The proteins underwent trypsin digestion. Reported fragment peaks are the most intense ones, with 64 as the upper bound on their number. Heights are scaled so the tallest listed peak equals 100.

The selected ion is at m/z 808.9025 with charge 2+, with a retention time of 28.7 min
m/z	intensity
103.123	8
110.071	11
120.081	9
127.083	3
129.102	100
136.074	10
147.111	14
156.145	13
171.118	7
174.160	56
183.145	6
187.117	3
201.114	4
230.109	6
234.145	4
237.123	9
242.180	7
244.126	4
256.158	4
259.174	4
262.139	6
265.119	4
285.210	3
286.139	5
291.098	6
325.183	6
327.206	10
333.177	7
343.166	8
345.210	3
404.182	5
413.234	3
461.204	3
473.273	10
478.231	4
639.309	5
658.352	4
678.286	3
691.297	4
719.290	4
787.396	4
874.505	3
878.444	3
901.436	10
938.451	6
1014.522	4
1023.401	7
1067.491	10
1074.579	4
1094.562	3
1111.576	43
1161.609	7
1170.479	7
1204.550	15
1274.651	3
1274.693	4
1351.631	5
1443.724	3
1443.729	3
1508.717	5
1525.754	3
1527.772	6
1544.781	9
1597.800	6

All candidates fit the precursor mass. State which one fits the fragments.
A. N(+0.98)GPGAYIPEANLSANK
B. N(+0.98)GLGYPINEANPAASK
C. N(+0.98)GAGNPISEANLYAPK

Choice B (N(+0.98)GLGYPINEANPAASK).

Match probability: 98%
Peak labels: 129.102 (y(1)-18), 1111.576 (y(11)), 147.111 (y(1)), 901.436 (y(9)), 473.273 (y(5)), 136.074 (immonium Y), 343.166 (b(4)), 639.309 (internal-PINEAN), 286.139 (b(3)), 1014.522 (y(10)), 658.352 (y(7)), 787.396 (y(8)), 234.145 (y(2)), 1094.562 (y(11)-17), 1274.651 (y(12))